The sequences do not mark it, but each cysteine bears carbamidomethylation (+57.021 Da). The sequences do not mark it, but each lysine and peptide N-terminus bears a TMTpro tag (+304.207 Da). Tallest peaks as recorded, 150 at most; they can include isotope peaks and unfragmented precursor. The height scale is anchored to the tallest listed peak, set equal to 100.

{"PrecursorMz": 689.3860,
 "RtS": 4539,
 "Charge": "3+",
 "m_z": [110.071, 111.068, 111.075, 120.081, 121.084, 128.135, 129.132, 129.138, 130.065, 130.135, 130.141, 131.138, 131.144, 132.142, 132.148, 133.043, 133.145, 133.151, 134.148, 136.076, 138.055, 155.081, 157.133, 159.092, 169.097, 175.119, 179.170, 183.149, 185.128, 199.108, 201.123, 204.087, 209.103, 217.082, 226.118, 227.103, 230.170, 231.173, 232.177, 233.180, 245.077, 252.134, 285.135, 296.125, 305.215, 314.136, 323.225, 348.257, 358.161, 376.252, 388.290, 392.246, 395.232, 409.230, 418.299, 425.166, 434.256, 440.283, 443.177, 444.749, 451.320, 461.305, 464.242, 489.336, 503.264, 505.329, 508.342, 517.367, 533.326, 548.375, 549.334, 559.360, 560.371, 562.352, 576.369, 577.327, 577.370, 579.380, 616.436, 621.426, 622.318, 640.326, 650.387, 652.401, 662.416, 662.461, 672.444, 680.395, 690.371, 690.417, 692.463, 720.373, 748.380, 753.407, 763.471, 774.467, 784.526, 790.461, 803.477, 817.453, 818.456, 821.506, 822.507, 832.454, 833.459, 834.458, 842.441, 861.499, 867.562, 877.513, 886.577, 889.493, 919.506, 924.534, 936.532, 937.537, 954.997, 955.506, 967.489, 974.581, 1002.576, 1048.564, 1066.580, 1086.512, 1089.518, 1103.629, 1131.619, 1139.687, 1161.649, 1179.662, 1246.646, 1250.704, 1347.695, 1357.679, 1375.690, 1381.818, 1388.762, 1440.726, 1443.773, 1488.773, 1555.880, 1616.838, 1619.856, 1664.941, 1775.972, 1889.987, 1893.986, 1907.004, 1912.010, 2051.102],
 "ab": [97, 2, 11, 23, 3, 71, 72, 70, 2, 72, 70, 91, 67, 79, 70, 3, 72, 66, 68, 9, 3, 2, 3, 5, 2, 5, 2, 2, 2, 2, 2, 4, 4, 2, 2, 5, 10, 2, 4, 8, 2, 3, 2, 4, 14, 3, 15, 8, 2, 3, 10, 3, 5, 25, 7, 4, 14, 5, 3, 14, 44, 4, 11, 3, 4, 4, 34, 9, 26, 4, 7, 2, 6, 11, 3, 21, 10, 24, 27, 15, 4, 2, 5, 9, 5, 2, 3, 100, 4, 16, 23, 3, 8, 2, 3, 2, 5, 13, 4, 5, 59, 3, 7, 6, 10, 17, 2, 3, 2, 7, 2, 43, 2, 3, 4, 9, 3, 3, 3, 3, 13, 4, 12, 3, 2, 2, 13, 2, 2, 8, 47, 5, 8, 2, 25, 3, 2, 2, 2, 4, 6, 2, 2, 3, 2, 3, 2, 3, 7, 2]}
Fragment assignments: 451.32 is y1, 579.38 is y2, 692.46 is y3, 821.51 is y4, 936.53 is y5, 434.26 is b1, 533.33 is b2, 680.40 is b3, 817.45 is b4, 409.23 is b4^2+, 444.75 is b5^2+, 562.35 is y2-NH3, 919.51 is y5-NH3, 505.33 is a2, 652.40 is a3, 358.16 is int(LED), 110.07 is immonium H, 120.08 is immonium F, 305.22 is tag ion, 128.14 is reporter, 129.13 is reporter, 129.14 is reporter, 130.14 is reporter, 130.14 is reporter, 131.14 is reporter, 131.14 is reporter, 132.14 is reporter, 132.15 is reporter, 133.15 is reporter, 133.15 is reporter, 134.15 is reporter, 111.08 is immonium H 13C, 121.08 is immonium F 13C
Candidate: EVFHALEDELQK
Estimated confidence: almost certain, 99%
Chemical formula: C81[13C]14H150N18[15N]4O28 | Monoisotopic mass: 2065.1341 Da | Mass error: +1.0 ppm | Intensity explained: 63% | From protein: Dystonin (Dst, A0A8I5ZQD4) | Location: 1404-1415 | Taxon: Rattus norvegicus

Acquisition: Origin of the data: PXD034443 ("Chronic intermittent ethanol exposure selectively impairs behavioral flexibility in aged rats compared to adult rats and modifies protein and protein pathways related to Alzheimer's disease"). The sample was taken from Rattus norvegicus. Recorded for this sample: material: hippocampus; time: aged (70 weeks old at start); tmt mix: ethanol gavage and water gavage rats; fraction: 20. The enzyme used for digestion was trypsin. Measured on Q Exactive HF.